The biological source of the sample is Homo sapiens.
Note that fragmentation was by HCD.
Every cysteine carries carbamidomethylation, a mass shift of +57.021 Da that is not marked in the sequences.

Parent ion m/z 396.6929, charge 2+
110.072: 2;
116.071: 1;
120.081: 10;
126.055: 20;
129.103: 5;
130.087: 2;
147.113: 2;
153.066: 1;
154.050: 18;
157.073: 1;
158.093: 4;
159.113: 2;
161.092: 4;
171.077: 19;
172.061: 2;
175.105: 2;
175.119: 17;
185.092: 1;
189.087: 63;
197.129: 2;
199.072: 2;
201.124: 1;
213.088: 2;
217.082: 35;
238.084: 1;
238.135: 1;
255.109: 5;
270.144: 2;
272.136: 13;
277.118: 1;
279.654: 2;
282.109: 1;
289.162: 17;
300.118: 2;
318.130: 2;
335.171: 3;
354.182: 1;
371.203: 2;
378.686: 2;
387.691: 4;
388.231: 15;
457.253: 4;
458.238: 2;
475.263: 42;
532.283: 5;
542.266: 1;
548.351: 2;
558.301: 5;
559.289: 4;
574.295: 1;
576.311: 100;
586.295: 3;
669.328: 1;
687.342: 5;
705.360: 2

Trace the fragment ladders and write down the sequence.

The precursor appears at m/z 396.6929 with charge 2+; its neutral mass is 791.371 Da.

y series, reading in from the C-terminus, initial value water plus a proton (19.018):
y1 175.119: +156.101 = R
y2 289.162: +114.043 = N
y3 388.231: +99.069 = V
y4 475.263: +87.032 = S
y5 576.311: +101.048 = T
y6 705.360: +129.049 = E
Last y -> MH+ (whole peptide): 87.02 = S

The b series is read from the N-terminus and starts from a proton (1.007):
b2 217.082: +216.075 = possibly D + T, or E + S
b3 318.130: +101.048 = T

The peptide in the match is SETSVNR, at 791.377 Da by calculation.

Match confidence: 90%
Explained peaks: 576.311: y5; 189.087: a2; 475.263: y4; 217.082: b2; 175.119: y1; 289.162: y2; 388.231: y3; 272.136: y2-17; 558.301: y5-18; 687.342: y6-18; 387.691: precursor-18^2+; 559.289: y5-17; 158.093: y1-17; 457.253: y4-18; 371.203: y3-17; 318.130: b3; 705.360: y6; 199.072: b2-18; 458.238: y4-17; 300.118: b3-18; 279.654: y5-18^2+; 238.135: y4^2+